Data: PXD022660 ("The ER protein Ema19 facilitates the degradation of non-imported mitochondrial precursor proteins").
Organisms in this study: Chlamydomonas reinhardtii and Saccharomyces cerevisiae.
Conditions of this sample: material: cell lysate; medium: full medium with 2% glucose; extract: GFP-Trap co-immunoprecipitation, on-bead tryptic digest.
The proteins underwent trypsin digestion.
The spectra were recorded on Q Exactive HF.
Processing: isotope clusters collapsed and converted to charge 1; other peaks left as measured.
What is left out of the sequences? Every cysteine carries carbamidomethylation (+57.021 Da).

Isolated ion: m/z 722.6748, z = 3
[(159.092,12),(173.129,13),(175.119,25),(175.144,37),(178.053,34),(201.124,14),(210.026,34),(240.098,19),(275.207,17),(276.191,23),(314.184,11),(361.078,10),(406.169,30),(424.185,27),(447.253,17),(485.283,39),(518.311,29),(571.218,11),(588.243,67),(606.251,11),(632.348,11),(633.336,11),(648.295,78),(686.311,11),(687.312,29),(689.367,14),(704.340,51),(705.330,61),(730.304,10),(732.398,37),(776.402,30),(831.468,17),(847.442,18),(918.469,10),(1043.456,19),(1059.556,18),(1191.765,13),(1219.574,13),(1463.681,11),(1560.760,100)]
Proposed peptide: QQTTM[+15.9949]PPFCNNVVDGWKK
Confidence in the match: 99%
Molecular formula: C94H144N26O29S2
Theoretical neutral mass: 2165.0034 Da
Intensity explained: 36%
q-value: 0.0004
Protein match: Mitochondrial phosphate carrier protein 2 (PIC2, P40035)
Protein positions: 137-154
Protein's organism: Saccharomyces cerevisiae
Assignments:
* 159.092 = immonium W
* 240.098 = b2-NH3
* 275.207 = y2
* 518.311 = y4
* 588.243 = b5-H2O
* 606.251 = b5
* 633.336 = y5
* 732.398 = y6
* 831.468 = y7
* 1043.456 = b9-CH4SO
* 1059.556 = y9
* 1219.574 = y10
* 1463.681 = y12
* 1560.760 = y13